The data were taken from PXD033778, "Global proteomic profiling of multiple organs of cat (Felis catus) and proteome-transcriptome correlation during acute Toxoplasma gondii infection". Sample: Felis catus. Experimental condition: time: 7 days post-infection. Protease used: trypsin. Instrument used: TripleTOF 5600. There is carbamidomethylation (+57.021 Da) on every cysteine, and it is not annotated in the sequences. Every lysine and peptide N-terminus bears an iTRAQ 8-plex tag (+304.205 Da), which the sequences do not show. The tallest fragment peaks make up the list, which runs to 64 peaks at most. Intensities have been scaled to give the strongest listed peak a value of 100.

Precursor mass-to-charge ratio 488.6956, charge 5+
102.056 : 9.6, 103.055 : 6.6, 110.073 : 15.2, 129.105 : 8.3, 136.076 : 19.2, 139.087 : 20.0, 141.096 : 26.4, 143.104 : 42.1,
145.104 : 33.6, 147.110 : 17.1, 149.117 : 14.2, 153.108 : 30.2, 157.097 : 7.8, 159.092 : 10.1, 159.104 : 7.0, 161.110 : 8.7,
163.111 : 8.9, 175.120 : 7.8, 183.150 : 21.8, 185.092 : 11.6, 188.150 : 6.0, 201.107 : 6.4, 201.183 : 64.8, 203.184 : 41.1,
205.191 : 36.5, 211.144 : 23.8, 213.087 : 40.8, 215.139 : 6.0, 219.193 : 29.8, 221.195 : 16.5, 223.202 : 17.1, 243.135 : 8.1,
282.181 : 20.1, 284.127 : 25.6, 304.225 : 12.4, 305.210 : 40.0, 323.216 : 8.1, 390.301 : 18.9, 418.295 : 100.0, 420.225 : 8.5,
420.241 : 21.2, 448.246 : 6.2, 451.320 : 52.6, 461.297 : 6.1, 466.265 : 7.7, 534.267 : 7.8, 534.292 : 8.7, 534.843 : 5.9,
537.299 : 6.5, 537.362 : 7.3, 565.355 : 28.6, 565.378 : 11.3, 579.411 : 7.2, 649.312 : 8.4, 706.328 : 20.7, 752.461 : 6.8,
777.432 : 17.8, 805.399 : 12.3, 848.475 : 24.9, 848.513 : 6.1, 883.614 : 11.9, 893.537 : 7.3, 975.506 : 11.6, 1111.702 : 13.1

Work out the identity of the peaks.
282.18: internal-APL, 305.21: tag ion, 390.30: a1, 418.30: b1, 451.32: y1, 461.30: y7 3+, 534.84: y4 2+, 537.36: a2, 565.36: b2, 777.43: b4, 848.48: b5, 883.61: y2

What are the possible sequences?
1) LFPDAPLALEANKK	0.90

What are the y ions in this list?
y1, y2, y4 and y7.

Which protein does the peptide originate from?
Interleukin enhancer binding factor 3 (ILF3, A0ABI7Y749), residues 588 to 601.

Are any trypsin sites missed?
1 (after K13).